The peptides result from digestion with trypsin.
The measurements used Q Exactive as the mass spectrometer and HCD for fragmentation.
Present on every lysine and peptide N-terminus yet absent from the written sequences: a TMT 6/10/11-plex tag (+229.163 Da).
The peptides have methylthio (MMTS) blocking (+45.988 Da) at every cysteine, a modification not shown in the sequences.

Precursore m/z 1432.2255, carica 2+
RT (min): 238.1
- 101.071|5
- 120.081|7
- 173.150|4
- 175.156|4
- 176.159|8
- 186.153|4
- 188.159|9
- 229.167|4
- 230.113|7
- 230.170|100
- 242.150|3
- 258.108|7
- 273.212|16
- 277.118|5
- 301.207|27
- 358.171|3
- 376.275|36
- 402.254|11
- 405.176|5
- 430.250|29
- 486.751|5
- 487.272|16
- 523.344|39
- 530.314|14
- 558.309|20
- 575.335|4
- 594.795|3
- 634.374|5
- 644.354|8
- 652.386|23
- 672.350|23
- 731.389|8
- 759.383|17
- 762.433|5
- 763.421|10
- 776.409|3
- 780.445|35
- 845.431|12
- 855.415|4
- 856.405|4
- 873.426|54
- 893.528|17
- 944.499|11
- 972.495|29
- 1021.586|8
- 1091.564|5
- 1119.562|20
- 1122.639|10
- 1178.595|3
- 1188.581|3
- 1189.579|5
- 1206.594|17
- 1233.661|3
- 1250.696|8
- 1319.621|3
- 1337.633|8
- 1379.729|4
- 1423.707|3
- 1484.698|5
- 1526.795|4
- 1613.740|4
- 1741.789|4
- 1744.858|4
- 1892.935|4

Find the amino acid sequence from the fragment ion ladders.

Given a precursor m/z of 1432.2255 and a charge of 2+, the neutral mass equals 2862.436 Da.

From the C-terminus, the y series, with water plus one proton (19.018) as its origin:
y1 376.275: +357.257 = K(+229.16)
y2 523.344: +147.069 = F
y3 652.386: +129.042 = E
y4 780.445: +128.059 = Q
y5 893.528: +113.083 = L/I
y6 1021.586: +128.058 = Q
y7 1122.639: +101.053 = T
y8 1250.696: +128.057 = Q
y9 1379.729: +129.033 = E
y10 1526.795: +147.066 = F
MH+ exceeds the last y ion by 1336.65, corresponding to a gap, not read here

b ladder as read from the N-terminus, with a proton (1.007) as the base:
b1 301.207: +300.200 = A with the terminal +229.16
b2 430.250: +129.043 = E
b3 487.272: +57.022 = G
b4 558.309: +71.037 = A
b5 672.350: +114.041 = N
b6 759.383: +87.033 = S
b7 873.426: +114.043 = N
b8 972.495: +99.069 = V
b9 1119.562: +147.067 = F
b10 1206.594: +87.032 = S
b11 1337.633: +131.039 = M
b12 1484.698: +147.065 = F
b13 1613.740: +129.042 = E
b14 1741.789: +128.049 = Q

The match is the peptide AEGANSNVFSMFEQTQIQEFK. Its calculated mass is 2862.426 Da. The steps do not tell L from I, so the letters chosen there are not shown by the ladders.

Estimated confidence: very high
Peak labels: 101.071 immonium Q; 120.081 immonium F; 230.113 internal-QT; 230.170 whole tag; 242.150 internal-QI; 258.108 internal-EQ; 273.212 a1; 277.118 internal-FE; 301.207 b1; 358.171 internal-QTQ; 376.275 y1; 402.254 a2; 405.176 internal-FEQ; 430.250 b2; 487.272 b3; 523.344 y2; 530.314 a4; 558.309 b4; 634.374 y3-H2O; 644.354 a5; 652.386 y3; 672.350 b5; 731.389 a6; 759.383 b6; 762.433 y4-H2O; 763.421 y4-NH3; 780.445 y4; 845.431 a7; 855.415 b7-H2O; 856.405 b7-NH3; 873.426 b7; 893.528 y5; 944.499 a8; 972.495 b8; 1021.586 y6; 1091.564 a9; 1119.562 b9; 1122.639 y7; 1178.595 a10; 1188.581 b10-H2O; 1206.594 b10; 1233.661 y8-NH3; 1250.696 y8; 1319.621 b11-H2O; 1337.633 b11; 1379.729 y9; 1423.707 precursor-NH3^2+; 1484.698 b12; 1526.795 y10; 1613.740 b13; 1741.789 b14